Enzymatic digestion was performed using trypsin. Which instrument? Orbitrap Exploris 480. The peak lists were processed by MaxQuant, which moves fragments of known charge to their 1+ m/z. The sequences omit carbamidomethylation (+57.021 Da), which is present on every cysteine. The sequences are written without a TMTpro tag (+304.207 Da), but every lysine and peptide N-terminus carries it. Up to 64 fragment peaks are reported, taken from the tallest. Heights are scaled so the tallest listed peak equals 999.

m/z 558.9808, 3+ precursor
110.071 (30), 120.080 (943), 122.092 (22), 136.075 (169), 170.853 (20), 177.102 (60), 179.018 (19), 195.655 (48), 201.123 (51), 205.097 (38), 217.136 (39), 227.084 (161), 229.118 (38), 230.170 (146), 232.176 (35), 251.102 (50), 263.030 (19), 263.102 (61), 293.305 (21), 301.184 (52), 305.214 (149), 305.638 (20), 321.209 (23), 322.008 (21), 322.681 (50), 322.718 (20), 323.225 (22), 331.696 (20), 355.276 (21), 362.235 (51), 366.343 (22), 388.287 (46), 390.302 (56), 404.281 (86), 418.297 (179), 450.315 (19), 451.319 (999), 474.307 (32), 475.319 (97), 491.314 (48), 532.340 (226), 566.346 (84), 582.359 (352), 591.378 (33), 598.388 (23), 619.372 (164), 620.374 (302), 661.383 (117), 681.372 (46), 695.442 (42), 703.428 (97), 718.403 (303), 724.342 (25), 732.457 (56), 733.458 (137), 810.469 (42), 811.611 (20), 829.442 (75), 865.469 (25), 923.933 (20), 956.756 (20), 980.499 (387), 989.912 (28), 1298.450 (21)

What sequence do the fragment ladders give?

Precursor (3+) at m/z 558.9808: neutral mass 1673.921 Da.

Reading the y ions from the C-terminus, with water plus a proton (19.018) as the start:
y1 451.319: +432.301 = K(+304.21)
y2 582.359: +131.040 = M
y3 695.442: +113.083 = L/I
y4 810.469: +115.027 = D
The gap from the last y ion to the whole peptide (MH+) is 864.46, which corresponds to a gap of unknown composition

Beginning at a proton (1.007), read the b ions from the N-terminus:
b1 418.297: +417.290 = L/I with the terminal +304.21
b2 532.340: +114.043 = N
b3 661.383: +129.043 = E
b4 718.403: +57.020 = G
b5 865.469: +147.066 = F
b6 980.499: +115.030 = D
The whole peptide (MH+ - H2O) lies 676.42 above the last b ion, matching a gap of unknown composition

It matches INEGFDLMK, which is 1673.931 Da by calculation. Note that the steps do not separate L from I.

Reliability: 0.90
Explained peaks: [(120.08, "immonium F"), (177.10, "GF-CO internal"), (201.12, "DL-CO internal"), (205.10, "GF internal"), (229.12, "DL internal"), (263.10, "FD internal"), (305.21, "tag ion"), (390.30, "a1"), (418.30, "b1"), (451.32, "y1"), (532.34, "b2"), (582.36, "y2"), (661.38, "b3"), (695.44, "y3"), (718.40, "b4"), (810.47, "y4"), (865.47, "b5"), (980.50, "b6")]